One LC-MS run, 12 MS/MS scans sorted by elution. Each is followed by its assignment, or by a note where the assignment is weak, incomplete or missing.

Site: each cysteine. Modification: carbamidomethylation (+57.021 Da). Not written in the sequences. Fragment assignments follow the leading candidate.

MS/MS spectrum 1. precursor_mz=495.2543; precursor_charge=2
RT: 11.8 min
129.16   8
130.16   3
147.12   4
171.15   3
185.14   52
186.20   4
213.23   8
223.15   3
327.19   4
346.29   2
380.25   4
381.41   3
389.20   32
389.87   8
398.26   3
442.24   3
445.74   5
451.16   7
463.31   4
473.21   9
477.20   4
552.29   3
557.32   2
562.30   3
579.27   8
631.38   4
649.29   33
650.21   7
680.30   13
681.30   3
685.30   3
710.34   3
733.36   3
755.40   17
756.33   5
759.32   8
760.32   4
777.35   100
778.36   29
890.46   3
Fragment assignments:
- 129.16: y1-H2O
- 147.12: y1
- 185.14: a2
- 213.23: b2
- 389.20: y7 2+
- 442.24: y4
- 445.74: y8 2+
- 562.30: y5-NH3
- 579.27: y5
- 680.30: y6
- 681.30: y6 M+1
- 685.30: b6
- 756.33: b7
- 759.32: y7-H2O
- 777.35: y7
- 778.36: y7 M+1
- 890.46: y8
Potential peptides:
* VLPTHDASK plus a sodium ion in place of a proton (+21.982 Da), site not determined (90%)
Protein: Filamin-A (FLNA, P21333); Location: 1539-1547

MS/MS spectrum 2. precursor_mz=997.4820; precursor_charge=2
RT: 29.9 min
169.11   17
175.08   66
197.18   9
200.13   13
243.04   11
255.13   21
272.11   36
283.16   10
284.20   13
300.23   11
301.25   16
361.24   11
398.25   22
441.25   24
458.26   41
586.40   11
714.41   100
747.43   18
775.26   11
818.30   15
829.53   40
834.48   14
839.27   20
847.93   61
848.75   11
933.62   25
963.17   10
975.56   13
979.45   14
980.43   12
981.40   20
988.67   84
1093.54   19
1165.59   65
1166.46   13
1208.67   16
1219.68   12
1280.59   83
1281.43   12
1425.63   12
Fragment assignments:
- 175.08: y1
- 272.11: a2
- 283.16: b2-NH3
- 300.23: b2
- 361.24: y3
- 441.25: y4-NH3
- 458.26: y4
- 586.40: y5
- 714.41: y6
- 747.43: a6
- 775.26: b6
- 829.53: y7
- 834.48: a7
- 847.93: y15 2+
- 988.67: precursor-H2O 2+
- 1165.59: b10
- 1166.46: b10 M+1
- 1219.68: y11
- 1280.59: b11
- 1281.43: b11 M+1
Potential peptides:
* WLPVQESSTDDKKPGER with a sodium ion in place of a proton (+21.982 Da) (unlocalised) (90%)
Protein: Signal peptidase complex subunit 1 (SPCS1, Q9Y6A9); Location: 144-160

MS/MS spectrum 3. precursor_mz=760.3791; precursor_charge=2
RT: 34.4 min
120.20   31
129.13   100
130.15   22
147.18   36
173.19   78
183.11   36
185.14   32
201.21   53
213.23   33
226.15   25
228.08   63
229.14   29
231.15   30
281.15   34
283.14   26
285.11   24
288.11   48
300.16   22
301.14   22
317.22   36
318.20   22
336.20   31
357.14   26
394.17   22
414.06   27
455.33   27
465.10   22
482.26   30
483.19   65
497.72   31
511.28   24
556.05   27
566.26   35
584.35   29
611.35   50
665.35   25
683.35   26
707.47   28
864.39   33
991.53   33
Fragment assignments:
- 120.20: imm(F)
- 129.13: b2
- 228.08: b3
- 281.15: y2
- 357.14: b4
- 511.28: y4-H2O or b6-NH3
- 864.39: y7
- 991.53: b10
Potential peptides:
* AGVENGKPTHFTVY (75%)
* none of these (25%)

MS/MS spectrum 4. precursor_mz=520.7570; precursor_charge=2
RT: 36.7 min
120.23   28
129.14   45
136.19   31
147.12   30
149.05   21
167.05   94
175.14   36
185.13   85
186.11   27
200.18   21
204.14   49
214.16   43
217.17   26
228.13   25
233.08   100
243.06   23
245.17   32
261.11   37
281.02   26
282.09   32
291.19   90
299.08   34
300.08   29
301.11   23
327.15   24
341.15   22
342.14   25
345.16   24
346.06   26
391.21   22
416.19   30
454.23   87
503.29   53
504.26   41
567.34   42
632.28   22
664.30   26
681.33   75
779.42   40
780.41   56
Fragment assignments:
- 129.14: y1-H2O
- 136.19: imm(Y)
- 147.12: y1
- 204.14: y2
- 233.08: a2
- 243.06: b2-H2O
- 261.11: b2
- 291.19: y3
- 341.15: y6 2+
- 342.14: b3-H2O
- 391.21: y7 2+
- 454.23: y4
- 567.34: y5
- 664.30: y6-NH3
- 681.33: y6
- 780.41: y7
Potential peptides:
* EMVNLYSGK (99%)
Chemical formula: C45H73N11O15S; Calculated monoisotopic mass: 1039.5008 Da; Matched intensity: 47%; Bonds covered: 7 of 8; Protein: AP2-associated protein kinase 1 (AAK1, Q2M2I8); Location: 229-237; Peptide ends: one end was not made by the enzyme

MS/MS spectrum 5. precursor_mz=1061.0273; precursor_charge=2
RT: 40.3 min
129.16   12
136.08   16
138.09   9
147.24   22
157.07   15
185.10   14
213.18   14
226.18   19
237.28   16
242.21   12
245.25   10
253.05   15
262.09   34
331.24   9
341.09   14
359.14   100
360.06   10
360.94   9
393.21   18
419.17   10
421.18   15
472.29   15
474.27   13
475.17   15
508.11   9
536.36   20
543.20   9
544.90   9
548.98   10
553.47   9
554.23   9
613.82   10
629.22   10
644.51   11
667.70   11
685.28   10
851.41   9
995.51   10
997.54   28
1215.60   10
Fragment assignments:
- 129.16: y1-H2O
- 136.08: imm(Y)
- 147.24: y1
- 157.07: a2
- 185.10: b2
- 262.09: y2
- 341.09: y3-H2O
- 359.14: y3
- 360.06: y3 M+1
- 393.21: a4
- 421.18: b4
- 472.29: y4
- 536.36: b5
- 1215.60: b11
Potential peptides:
* AIVHDN[Deamidated]KDGTYAVTYIPDK (75%)
* none of these (25%)

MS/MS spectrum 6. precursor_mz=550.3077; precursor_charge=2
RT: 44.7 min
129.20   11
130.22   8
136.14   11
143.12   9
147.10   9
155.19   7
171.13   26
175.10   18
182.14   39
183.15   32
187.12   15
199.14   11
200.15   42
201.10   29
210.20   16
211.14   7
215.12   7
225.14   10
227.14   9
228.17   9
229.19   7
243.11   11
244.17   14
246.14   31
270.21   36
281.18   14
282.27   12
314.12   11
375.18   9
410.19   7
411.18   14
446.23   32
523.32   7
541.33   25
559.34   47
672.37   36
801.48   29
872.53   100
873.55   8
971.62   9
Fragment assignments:
- 175.10: y1
- 200.15: a2
- 210.20: b2-H2O
- 228.17: b2
- 246.14: y2
- 281.18: b3-H2O
- 375.18: y3
- 410.19: b4-H2O
- 411.18: b4-NH3
- 446.23: y4
- 523.32: b5-H2O
- 559.34: y5
- 672.37: y6
- 801.48: y7
- 872.53: y8
- 873.55: y8 M+1
- 971.62: y9
Potential peptides:
* QVAELLAEAR (99%)
Chemical formula: C47H82N14O16; Calculated monoisotopic mass: 1098.6033 Da; Matched intensity: 54%; Bonds covered: 9 of 9; Protein: Galactokinase (GALK1, P51570); Location: 8-17; Peptide ends: one end was not made by the enzyme

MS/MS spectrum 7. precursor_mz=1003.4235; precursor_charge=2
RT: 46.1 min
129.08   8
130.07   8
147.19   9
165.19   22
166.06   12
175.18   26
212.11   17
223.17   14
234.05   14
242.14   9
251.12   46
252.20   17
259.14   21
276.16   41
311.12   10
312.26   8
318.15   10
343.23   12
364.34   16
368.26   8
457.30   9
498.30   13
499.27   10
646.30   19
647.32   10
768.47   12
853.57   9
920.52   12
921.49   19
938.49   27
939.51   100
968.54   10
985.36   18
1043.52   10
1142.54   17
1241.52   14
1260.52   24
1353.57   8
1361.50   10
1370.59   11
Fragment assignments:
- 129.08: y1-H2O
- 147.19: y1
- 259.14: b2-NH3
- 276.16: b2
- 343.23: y3-NH3
- 457.30: y4
- 768.47: y6
- 1043.52: y8
- 1142.54: y9
- 1241.52: y10
- 1353.57: y11-NH3
- 1370.59: y11
Potential peptides:
* FQMTQEVVCDECPNVK with a sodium ion in place of a proton (+21.982 Da) (unlocalised) (90%)
Protein: DnaJ homolog subfamily B member 11 (DNAJB11, Q9UBS4); Location: 185-200

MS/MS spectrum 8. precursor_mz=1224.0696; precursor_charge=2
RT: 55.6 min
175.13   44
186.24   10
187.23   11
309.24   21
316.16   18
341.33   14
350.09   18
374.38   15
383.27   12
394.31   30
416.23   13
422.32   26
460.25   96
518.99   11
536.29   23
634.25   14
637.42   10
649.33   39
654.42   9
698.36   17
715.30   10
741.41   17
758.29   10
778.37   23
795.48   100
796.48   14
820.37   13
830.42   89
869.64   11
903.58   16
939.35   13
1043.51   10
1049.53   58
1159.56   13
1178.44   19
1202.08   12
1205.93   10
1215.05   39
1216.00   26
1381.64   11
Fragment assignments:
- 175.13: y1
- 341.33: y3-H2O
- 350.09: b3
- 460.25: y4
- 536.29: a5
- 715.30: b6
- 830.42: b7
- 903.58: y8
- 1043.51: a9
- 1049.53: y18 2+
- 1215.05: precursor-H2O 2+
Potential peptides:
* YADLTEDQLPSCESLKDTIAR with a sodium ion in place of a proton (+21.982 Da) (unlocalised) (40%)
* none of these (60%)

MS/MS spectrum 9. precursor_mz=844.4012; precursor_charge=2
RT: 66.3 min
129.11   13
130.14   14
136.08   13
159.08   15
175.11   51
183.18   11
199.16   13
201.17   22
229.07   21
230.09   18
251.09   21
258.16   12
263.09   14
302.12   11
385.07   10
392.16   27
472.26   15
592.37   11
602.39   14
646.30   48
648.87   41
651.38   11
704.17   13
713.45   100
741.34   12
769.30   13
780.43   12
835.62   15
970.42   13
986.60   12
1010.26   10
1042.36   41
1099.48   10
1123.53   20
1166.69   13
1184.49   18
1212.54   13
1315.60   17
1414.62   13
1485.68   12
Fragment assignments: no assignments
Potential peptides: unknown

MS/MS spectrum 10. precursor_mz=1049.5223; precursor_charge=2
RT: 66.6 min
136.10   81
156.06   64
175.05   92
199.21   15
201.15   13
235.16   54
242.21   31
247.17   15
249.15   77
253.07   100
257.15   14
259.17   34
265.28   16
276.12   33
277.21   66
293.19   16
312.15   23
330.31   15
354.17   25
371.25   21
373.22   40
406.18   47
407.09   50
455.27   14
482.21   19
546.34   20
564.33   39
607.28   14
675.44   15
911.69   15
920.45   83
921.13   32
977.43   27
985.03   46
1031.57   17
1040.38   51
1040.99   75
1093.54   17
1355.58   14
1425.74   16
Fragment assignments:
- 136.10: imm(Y)
- 175.05: y1
- 257.15: y2-NH3
- 259.17: b2
- 354.17: b3-H2O
- 373.22: y3
- 482.21: b4-H2O
- 911.69: y16-H2O 2+
- 920.45: y16 2+
- 977.43: a8
- 985.03: y17 2+
- 1040.38: precursor-H2O 2+
- 1093.54: y10
- 1355.58: y12-NH3
Potential peptides:
* EELQLLQEQGSYVGEVVR and a sodium ion in place of a proton (+21.982 Da), position not fixed by the fragments (40%)
* none of these (60%)

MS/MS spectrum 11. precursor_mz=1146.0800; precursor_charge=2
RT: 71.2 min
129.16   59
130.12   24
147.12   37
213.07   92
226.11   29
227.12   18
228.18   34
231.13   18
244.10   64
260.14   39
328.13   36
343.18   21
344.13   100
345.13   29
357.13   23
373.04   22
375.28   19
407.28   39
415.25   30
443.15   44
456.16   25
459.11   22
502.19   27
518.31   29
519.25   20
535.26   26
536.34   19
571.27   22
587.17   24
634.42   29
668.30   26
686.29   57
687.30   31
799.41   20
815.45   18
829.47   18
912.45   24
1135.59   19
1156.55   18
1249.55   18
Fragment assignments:
- 129.16: y1-H2O
- 147.12: y1
- 226.11: b2-H2O
- 244.10: b2
- 260.14: y2
- 407.28: y3
- 456.16: b4
- 518.31: y4-NH3
- 535.26: y4
- 587.17: b5
- 634.42: y5
- 668.30: b6-H2O
- 686.29: b6
- 687.30: b6 M+1
- 912.45: b8-NH3
- 1135.59: y9
Potential peptides:
* KDPDMVKDIINEEEVQFLK with an M+1 precursor (25%)
* KDPDMVKDIIN[Deamidated]EEEVQFLK (10%)
* none of these (65%)

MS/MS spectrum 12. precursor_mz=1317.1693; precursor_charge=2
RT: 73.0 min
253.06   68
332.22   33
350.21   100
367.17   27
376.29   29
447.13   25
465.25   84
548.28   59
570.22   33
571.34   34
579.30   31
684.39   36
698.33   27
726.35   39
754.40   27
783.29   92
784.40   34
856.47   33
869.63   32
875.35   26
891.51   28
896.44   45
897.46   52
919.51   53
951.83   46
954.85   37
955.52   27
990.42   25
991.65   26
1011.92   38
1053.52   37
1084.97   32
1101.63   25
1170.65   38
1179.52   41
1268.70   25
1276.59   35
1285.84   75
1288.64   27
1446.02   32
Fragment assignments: no assignments
Potential peptides: no confident match

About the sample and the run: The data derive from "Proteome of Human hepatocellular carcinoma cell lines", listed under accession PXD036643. The analysed material came from Homo sapiens. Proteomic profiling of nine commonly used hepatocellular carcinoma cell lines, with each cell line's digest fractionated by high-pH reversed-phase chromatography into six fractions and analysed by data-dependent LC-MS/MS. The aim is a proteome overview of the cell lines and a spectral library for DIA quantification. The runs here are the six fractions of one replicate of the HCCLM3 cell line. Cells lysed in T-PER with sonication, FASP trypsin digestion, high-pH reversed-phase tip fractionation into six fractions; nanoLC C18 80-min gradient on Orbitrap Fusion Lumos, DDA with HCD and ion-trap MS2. Conditions of this sample: run type: fraction series; strain: HCCLM3; material: cultured cells; health: hepatocellular carcinoma; medium: DMEM with 10% fetal bovine serum; extract: whole-cell lysate tryptic peptides, high-pH reversed-phase fractionated; fraction: 3. Proteins were digested with trypsin. Frag. method: HCD. The fragment scans are low resolution (about ±0.5 m/z).